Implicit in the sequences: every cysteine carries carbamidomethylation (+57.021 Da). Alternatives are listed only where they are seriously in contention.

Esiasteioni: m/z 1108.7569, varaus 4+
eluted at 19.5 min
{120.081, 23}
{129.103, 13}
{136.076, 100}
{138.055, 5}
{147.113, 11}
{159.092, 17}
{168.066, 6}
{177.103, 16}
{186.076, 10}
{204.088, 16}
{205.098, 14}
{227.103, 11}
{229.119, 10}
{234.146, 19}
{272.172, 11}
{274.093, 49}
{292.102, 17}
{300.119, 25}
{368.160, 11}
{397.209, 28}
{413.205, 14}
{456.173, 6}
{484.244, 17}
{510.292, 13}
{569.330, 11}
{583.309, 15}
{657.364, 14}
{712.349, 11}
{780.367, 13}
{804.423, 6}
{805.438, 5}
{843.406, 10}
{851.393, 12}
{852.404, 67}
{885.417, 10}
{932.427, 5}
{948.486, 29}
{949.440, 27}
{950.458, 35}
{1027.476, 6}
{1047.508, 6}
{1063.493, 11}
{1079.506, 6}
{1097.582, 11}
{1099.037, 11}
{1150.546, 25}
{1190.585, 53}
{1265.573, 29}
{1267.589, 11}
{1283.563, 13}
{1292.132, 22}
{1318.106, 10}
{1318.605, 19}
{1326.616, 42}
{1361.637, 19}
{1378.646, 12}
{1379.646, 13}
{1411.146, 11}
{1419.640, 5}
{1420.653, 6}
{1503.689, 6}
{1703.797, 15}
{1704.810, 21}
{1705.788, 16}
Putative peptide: (ac)-FYPSDISVEWESNGQPENNYKTTPPMLDSDGSFFLYSK
Confidence: strong, 90%
Formula: C201H283N45O67S
Calculated mass: 4430.9842 Da
Precursor mass error: +3.2 ppm
Explained intensity: 49%
Protein match: Immunoglobulin heavy constant gamma 2 (IGHG2, P01859)
Measured neutral mass: 4430.998 Da
Interpreted peaks: imm F at 120.081; y1-18 at 129.103; imm Y at 136.076; y1 at 147.113; imm W at 159.092; PE internal at 227.103; DI internal at 229.119; y2 at 234.146; PSD internal at 300.119; y3 at 397.209; PSDI internal at 413.205; y4 at 510.292; y5 at 657.364; y6 at 804.423; y15-18(2+) at 843.406; y15(2+) at 852.404; y8 at 948.486; y19(2+) at 1099.037; y10 at 1150.546; y11 at 1265.573; y12-17 at 1361.637; y12 at 1378.646; y12 M+1 at 1379.646; y15 at 1703.797; y15 M+1 at 1704.810

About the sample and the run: The sample analysed here came from Homo sapiens. Fragmented by HCD.